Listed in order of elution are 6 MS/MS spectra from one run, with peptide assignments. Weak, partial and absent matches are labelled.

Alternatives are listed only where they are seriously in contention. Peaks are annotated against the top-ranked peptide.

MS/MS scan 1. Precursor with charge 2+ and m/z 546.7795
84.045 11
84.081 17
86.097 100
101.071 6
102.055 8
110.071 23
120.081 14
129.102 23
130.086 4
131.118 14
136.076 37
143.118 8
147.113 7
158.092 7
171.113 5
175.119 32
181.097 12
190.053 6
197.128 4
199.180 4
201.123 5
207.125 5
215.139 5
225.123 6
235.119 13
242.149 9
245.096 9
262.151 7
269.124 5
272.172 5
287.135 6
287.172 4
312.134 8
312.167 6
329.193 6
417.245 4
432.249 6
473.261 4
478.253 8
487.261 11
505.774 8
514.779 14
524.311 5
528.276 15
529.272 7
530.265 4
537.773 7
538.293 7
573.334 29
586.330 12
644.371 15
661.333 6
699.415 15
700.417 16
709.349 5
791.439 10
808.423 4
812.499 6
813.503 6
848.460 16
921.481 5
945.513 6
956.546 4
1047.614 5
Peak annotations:
175.12 y1
262.15 y2
573.33 y5
287.17 y5++
644.37 y6
791.44 y7
848.46 y8
945.51 y9
473.26 y9++
245.10 b2
158.09 y1-NH3
181.10 b2-CH4SO
514.78 precursor-CH4SO++
537.77 precursor-H2O++
86.10 immonium L/I
120.08 immonium F
Likeliest peptide: M[+15.9949]PGFAPLTSR (confidence 99%)
Modified residues: oxidation on M1 | Calculated mass: 1091.5434 Da | Share of listed intensity explained: 41%

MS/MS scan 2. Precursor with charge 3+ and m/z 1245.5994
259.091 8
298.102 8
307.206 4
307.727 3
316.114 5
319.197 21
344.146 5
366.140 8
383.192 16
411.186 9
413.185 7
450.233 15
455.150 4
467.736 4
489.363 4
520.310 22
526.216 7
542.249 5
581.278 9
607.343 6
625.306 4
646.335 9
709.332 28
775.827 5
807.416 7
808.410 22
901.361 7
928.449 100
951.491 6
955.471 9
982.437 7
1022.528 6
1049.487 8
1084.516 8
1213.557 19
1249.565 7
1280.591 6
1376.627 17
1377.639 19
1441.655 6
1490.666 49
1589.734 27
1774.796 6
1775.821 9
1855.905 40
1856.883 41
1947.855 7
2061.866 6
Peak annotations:
520.31 y4
607.34 y5
807.42 y7
1855.91 y16
928.45 y16++
951.49 b10
1022.53 b11
1280.59 b13
413.19 internal PPMS
Likeliest peptide: QVAPLENGAAAEEEEEPIPPMSSYC[+57.0215]LLAESPYIK picked at isotope +2 (confidence 60%)

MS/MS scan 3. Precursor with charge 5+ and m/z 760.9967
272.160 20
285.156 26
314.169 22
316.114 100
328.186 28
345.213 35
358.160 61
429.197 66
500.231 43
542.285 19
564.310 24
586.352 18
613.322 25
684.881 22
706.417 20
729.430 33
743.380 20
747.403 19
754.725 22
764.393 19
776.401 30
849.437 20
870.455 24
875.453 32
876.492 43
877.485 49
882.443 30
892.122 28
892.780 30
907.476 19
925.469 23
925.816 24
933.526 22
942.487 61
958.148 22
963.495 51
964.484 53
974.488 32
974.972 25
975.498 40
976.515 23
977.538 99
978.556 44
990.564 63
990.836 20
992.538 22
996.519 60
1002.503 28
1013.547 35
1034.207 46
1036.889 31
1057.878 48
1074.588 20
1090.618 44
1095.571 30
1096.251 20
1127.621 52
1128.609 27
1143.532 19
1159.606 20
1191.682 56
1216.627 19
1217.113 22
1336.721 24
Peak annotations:
345.21 y3
586.35 y5
933.53 y8
990.56 y9
1127.62 y10
564.31 y10++
684.88 y12++
1216.63 y21++
892.12 y23+++
963.50 y25+++
996.52 y26+++
1034.21 y27+++
1057.88 y28+++
1095.57 y29+++
272.16 b3
328.19 y3-NH3
314.17 internal ELA
316.11 internal ADE
358.16 internal DEL
429.20 internal LADE
Likeliest peptide: SLADELALVDVLEDKLKGEM[+15.9949]MDLQHGSLFLQTPK picked at isotope +1 (confidence 65%)

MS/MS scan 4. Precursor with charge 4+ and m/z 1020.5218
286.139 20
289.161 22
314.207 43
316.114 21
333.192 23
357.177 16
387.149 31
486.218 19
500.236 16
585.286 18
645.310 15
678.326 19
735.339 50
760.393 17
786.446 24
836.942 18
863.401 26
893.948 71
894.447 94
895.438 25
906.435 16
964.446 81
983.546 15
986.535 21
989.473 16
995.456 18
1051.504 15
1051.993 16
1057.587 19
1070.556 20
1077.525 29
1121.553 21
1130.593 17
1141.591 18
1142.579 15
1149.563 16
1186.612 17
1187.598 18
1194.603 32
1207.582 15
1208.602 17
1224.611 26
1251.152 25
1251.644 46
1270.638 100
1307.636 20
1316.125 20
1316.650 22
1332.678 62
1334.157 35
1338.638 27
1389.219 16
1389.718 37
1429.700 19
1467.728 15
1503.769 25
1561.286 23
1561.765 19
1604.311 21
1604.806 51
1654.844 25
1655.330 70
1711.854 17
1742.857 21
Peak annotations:
289.16 y2
678.33 y5
735.34 y6
863.40 y7
964.45 y8
1077.53 y9
1224.61 y10
1338.64 y11
1742.86 y14
1194.60 y19++
1251.15 y20++
1332.68 y21++
1389.22 y22++
1604.31 y26++
1654.84 y27++
585.29 b6
1207.58 y10-NH3
1121.55 y18-NH3++
286.14 internal VGE
316.11 internal GEE
387.15 internal GEEA
1251.64 y20++ iso1
1389.72 y22++ iso1
1604.81 y26++ iso1
Likeliest peptide: AVVGEEALTSDDLLYLEFLQKFEKNFITQGPYENR picked at isotope +2 (confidence 90%)
Modified residues: none | Calculated mass: 4076.0419 Da | Share of listed intensity explained: 42% | From protein: V-type proton ATPase subunit B, brain isoform (Atp6v1b2, P62814)

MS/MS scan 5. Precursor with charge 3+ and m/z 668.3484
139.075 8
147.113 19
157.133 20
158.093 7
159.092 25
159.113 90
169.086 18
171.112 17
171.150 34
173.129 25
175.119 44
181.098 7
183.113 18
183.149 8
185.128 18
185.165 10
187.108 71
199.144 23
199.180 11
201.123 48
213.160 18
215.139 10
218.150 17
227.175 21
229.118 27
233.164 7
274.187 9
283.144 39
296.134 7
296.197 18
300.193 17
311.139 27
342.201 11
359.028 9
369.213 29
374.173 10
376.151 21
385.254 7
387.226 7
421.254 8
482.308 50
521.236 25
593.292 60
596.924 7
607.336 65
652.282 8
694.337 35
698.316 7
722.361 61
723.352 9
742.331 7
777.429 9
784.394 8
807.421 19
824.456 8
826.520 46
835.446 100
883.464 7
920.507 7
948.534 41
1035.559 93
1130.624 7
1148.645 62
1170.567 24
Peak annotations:
147.11 y1
218.15 y2
593.29 y5
694.34 y6
807.42 y7
920.51 y8
229.12 b2
374.17 b3-H2O
521.24 b4-H2O
652.28 b5-H2O
201.12 a2
Likeliest peptide: EVYFMAIIDILTPYDAK picked at isotope +1 (confidence 90%)
Modified residues: none | Calculated mass: 2001.0169 Da | Share of listed intensity explained: 17% | From protein: Phosphatidylinositol 5-phosphate 4-kinase type-2 beta (Pip4k2b, Q80XI4)

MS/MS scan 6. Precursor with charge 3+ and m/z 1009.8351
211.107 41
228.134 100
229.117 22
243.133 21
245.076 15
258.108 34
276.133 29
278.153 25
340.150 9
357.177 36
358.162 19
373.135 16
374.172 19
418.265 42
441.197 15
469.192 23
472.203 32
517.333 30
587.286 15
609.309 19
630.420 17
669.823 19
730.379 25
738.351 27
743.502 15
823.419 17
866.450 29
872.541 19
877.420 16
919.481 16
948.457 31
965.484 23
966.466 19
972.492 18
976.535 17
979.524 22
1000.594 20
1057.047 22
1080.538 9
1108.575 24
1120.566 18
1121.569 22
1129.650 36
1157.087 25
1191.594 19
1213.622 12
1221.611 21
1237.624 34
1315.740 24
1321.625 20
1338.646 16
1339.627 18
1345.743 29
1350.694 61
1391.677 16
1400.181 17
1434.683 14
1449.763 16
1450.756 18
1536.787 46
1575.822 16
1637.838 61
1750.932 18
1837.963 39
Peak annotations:
278.15 y2
609.31 y5
738.35 y6
866.45 y7
979.52 y8
1108.58 y9
1237.62 y10
1350.69 y11
1449.76 y12
1536.79 y13
1637.84 y14
1750.93 y15
1837.96 y16
919.48 y16++
1057.05 y18++
1121.57 y19++
1157.09 y20++
1221.61 y21++
1400.18 y24++
228.13 b2
357.18 b3
472.20 b4
1391.68 y24-NH3++
211.11 b2-NH3
340.15 b3-NH3
229.12 internal DL
243.13 internal LE
245.08 internal ED
258.11 internal QE
276.13 internal FQ
358.16 internal EDL
373.14 internal QED
1450.76 y12 iso1
Likeliest peptide: VQEDLEAEFQSLTSVLEELKESMLMK picked at isotope +1 (confidence 99%)
Modified residues: none | Calculated mass: 3025.4876 Da | Share of listed intensity explained: 60% | From protein: Fibronectin type III and SPRY domain-containing protein 1 (Fsd1, Q7TPM6)

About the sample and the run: Sample species: Mus musculus. Whole brain lysed in RIPA, reduced, alkylated, chloroform/methanol precipitated, LysC/trypsin digested, C18 desalted; nanoLC (nanoACQUITY C18, 180 min gradient) on Q Exactive Plus, data-dependent top-20 HCD, label-free quantification. Sample conditions: material: whole brain; genotype: wild type (Grb2 fl/fl control). Proteolysis was carried out with trypsin. The peptide ions were fragmented by HCD; the mass spectrometer was Q Exactive Plus.